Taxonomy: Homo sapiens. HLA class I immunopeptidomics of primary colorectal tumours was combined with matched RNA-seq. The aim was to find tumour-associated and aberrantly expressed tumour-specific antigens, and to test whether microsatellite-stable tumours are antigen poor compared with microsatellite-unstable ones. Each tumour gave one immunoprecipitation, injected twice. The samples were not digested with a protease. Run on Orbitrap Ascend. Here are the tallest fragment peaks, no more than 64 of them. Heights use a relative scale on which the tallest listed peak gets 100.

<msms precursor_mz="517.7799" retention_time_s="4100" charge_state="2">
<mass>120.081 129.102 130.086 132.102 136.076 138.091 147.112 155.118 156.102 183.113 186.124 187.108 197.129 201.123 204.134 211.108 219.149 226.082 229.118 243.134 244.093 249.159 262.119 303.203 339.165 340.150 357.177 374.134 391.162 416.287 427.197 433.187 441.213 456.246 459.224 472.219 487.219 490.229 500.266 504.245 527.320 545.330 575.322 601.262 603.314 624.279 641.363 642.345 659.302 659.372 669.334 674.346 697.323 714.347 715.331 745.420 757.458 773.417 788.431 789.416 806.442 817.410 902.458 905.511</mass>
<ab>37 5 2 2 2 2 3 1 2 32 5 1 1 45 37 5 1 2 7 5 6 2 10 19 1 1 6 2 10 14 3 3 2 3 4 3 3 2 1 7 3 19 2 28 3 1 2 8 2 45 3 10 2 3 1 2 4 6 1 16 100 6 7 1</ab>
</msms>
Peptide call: EVFNELVGK
Reliability: 0.99
PTMs: none
Elemental formula: C47H75N11O15
Precursor error: +0.8 ppm
Share of listed intensity explained: 80%
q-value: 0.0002
Taxon: Homo sapiens
Order not shown by the fragments: none
Identified fragments:
806.442,y7
659.372,y6
201.123,a2
120.081,Imm-F
204.134,y2
601.262,b5-H2O
303.203,y3
545.330,y5
789.416,y7-NH3
416.287,y4
262.119,internal FN
391.162,internal FNE
642.345,y6-NH3
504.245,internal FNEL
229.118,b2
244.093,internal NE
357.177,internal NEL
186.124,y2-H2O
129.102,y1-H2O
243.134,internal EL
211.108,b2-H2O
456.246,internal NELV
147.112,y1
527.320,y5-H2O
714.347,b6-H2O
472.219,b4-H2O
226.082,internal NE-H2O
130.086,y1-NH3
641.363,y6-H2O
490.229,b4
187.108,y2-NH3
788.431,y7-H2O
905.511,y8
339.165,internal NEL-H2O
715.331,b6-NH3